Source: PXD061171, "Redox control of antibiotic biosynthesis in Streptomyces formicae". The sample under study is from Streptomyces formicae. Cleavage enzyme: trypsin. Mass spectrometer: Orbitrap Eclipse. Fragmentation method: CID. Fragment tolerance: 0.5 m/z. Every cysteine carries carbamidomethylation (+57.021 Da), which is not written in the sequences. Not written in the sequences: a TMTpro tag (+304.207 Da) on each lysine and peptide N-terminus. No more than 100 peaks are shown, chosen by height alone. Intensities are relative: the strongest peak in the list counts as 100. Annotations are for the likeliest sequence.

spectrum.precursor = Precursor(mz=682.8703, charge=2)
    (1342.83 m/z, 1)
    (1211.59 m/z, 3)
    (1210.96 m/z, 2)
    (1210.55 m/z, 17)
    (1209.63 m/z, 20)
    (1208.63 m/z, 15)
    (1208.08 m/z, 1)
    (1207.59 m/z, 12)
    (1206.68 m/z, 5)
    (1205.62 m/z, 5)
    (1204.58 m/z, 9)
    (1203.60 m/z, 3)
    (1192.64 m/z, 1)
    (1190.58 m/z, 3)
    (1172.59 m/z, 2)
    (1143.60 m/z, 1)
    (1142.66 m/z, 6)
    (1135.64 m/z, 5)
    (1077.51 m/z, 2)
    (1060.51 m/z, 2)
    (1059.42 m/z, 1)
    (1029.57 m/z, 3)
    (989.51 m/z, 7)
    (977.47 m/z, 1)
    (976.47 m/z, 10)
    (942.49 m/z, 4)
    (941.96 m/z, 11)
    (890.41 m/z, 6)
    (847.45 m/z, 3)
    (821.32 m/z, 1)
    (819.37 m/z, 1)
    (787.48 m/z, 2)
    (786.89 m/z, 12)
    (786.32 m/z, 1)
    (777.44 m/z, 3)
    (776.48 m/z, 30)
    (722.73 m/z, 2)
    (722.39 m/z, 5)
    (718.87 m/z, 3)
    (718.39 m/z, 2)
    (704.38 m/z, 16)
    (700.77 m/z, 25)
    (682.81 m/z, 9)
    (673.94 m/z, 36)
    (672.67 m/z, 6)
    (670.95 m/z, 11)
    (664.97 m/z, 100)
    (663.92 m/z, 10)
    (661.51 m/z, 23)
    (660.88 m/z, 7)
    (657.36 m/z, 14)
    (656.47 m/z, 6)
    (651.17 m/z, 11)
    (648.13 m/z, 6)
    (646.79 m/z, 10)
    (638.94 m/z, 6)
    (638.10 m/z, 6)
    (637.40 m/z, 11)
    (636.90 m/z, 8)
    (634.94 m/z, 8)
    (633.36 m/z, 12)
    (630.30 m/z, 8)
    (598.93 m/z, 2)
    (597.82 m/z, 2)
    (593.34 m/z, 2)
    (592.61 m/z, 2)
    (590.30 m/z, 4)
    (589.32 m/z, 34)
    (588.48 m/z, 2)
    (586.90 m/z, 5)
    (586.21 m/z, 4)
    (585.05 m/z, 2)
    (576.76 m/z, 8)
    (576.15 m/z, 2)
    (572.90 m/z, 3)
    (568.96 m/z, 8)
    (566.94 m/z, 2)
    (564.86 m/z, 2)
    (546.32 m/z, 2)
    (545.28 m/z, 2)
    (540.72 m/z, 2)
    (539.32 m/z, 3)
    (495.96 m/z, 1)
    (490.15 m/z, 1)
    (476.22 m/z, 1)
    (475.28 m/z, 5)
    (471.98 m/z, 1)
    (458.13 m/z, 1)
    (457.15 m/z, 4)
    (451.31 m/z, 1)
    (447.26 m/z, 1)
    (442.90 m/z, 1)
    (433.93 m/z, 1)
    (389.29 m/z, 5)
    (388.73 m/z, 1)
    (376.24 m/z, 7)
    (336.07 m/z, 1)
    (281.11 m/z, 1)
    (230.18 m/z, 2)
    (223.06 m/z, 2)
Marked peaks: 389.29 y3, 589.32 y5, 704.38 y6, 890.41 y8, 989.51 y9, 376.24 b1, 475.28 b2, 661.51 b4, 776.48 b5, 847.45 b6, 976.47 b7, 1077.51 b8, 1190.58 b9, 633.36 a4, 673.94 parent-H2O^2, 476.22 b2+i, 590.30 y5+i, 777.44 b5+i, 977.47 b7+i
Plausible peptides:
1. AVADDAETLR	99%
Chemical formula: C51[13C]7H98N14[15N]2O21; Mass error: -0.6 ppm; Protein: Molybdopterin molybdenumtransferase (KY5_3382c, A0A291Q9C8); Protein positions: 256-265; Neutral mass: 1363.726 Da; Peptide ends: one end was not made by the enzyme; Order not shown by the fragments: A3-D4